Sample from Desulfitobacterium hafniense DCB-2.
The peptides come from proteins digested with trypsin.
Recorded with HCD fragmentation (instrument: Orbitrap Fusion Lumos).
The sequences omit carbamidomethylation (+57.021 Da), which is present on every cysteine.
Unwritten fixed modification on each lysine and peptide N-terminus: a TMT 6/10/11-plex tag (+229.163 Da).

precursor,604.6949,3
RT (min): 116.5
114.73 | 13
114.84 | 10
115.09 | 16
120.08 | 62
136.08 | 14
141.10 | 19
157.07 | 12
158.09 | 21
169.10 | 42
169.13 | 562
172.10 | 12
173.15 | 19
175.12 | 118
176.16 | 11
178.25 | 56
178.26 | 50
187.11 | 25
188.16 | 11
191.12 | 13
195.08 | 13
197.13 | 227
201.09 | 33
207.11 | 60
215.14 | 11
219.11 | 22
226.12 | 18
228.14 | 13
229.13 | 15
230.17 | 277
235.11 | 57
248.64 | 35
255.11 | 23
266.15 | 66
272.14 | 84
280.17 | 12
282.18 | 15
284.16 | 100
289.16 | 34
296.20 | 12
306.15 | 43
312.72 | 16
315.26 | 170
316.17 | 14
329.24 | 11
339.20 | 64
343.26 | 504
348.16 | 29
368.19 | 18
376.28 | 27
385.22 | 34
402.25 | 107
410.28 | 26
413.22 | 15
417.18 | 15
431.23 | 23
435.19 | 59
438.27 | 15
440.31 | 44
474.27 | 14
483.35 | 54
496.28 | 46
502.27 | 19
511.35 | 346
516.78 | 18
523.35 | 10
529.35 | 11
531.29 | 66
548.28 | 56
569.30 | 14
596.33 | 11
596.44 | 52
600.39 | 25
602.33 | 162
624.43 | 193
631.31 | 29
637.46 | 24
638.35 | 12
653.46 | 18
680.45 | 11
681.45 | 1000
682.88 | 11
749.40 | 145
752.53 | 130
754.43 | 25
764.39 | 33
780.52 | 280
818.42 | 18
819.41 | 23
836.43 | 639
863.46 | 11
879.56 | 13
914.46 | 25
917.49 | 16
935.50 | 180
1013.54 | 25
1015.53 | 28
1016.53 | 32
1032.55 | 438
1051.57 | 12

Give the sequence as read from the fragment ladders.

The precursor is at m/z 604.6949, its charge is 3+, and its neutral mass is 1811.063 Da.

y ladder from the C-terminus, baseline water + proton = 19.018:
y1 175.12: +156.10 = R
y2 289.16: +114.04 = N
y3 402.25: +113.09 = L/I
y4 531.29: +129.04 = E
y5 602.33: +71.04 = A
y6 749.40: +147.07 = F
y7 836.43: +87.03 = S
y8 935.50: +99.07 = V
y9 1032.55: +97.05 = P
What is left from the last y ion to MH+: 779.52 = an unresolved gap

b series, N-terminal residue first, counted from a proton (1.007):
b1 343.26: +342.25 = L/I with the terminal +229.16
b2 440.31: +97.05 = P
b3 511.35: +71.04 = A
b4 624.43: +113.08 = L/I
b5 681.45: +57.02 = G
b6 780.52: +99.07 = V

The peptide LPALGVPVSFAEINR is the match, with a theoretical mass of 1811.051 Da. The steps do not tell L from I, so the letters chosen there are not shown by the ladders.

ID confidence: firm
Fragment ions:
120.08 → imm. F
141.10 → int. PA-CO
158.09 → y1-NH3
169.10 → int. PA
169.13 → int. VP-CO
175.12 → y1
187.11 → int. VS
191.12 → int. FA-CO
197.13 → int. VP
201.09 → int. AE
207.11 → int. SF-CO
219.11 → int. FA
228.14 → int. IN
230.17 → whole tag
235.11 → int. SF
266.15 → y4^2
272.14 → y2-NH3
282.18 → int. PAL
284.16 → int. PVS
289.16 → y2
296.20 → int. VPV
306.15 → int. SFA
315.26 → a1
339.20 → int. PALG
343.26 → b1
348.16 → int. FAE
385.22 → y3-NH3
402.25 → y3
431.23 → int. PVSF
435.19 → int. SFAE
438.27 → int. PALGV
440.31 → b2
483.35 → a3
502.27 → int. PVSFA
511.35 → b3
516.78 → y9^2
531.29 → y4
596.44 → a4
602.33 → y5
624.43 → b4
631.31 → int. PVSFAE
653.46 → a5
681.45 → b5
749.40 → y6
752.53 → a6
780.52 → b6
818.42 → y7-H2O
819.41 → y7-NH3
836.43 → y7
917.49 → y8-H2O
935.50 → y8
1015.53 → y9-NH3
1016.53 → y9-NH3 iso1
1032.55 → y9